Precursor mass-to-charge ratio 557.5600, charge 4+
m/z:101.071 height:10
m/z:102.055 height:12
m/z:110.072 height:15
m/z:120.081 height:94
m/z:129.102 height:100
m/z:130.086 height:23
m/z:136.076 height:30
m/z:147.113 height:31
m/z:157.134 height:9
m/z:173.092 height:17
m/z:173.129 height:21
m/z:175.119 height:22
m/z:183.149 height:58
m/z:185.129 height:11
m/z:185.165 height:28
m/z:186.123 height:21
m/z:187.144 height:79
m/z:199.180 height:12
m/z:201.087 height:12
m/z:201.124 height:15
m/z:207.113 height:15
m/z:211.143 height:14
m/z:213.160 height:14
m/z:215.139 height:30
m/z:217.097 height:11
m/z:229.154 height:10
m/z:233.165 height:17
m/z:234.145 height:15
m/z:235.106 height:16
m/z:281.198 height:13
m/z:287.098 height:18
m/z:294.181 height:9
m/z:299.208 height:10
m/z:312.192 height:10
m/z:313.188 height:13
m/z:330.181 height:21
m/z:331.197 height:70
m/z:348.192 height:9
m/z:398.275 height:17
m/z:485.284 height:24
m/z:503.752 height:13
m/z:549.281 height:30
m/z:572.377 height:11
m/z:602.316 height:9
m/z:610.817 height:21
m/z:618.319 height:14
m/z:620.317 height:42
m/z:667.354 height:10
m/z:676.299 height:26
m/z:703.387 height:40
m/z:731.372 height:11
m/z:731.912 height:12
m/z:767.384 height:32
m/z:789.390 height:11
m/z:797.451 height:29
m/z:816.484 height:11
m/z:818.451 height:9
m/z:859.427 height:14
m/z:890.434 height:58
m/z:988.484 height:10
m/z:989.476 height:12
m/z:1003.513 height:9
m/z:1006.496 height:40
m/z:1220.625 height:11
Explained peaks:
ion	m/z
y1+ +K	147.11
y2+ +S	234.15
y3+ +P	331.20
y6+ +ERD	731.37
y7+ +Q	859.43
y8+ +F	1006.50
y8++	503.75
y10+ +TI	1220.63
y10++	610.82
y11++ +I	667.35
b2+ +GK	186.12
b3+ +L	299.21
b4+ +V	398.28
b8+	797.45
y1-H2O+	129.10
y1-NH3+	130.09
y3-H2O+	313.19
y8-H2O+	988.48
y8-NH3+	989.48
b3-H2O+	281.20
int N(deam)GN	287.10
int PIT-H2O	294.18
int PIT	312.19
imm. Q	101.07
imm. E	102.06
imm. F	120.08
Interpretation: GKLVIN(deam)GNPITIFQERDPSK 0.80; alternatively GKLVINGN(deam)PITIFQERDPSK 0.15
The site of the modification is ambiguous.
Neutral mass: 2226.211 Da

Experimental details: The sample material stems from Homo sapiens. Conditions of this sample: material: primary fibroblasts; treatment: interleukin 1-beta; extract: cytoplasmic fraction; method: Q Exactive, data-dependent, label-free. Fragmentation was carried out by HCD.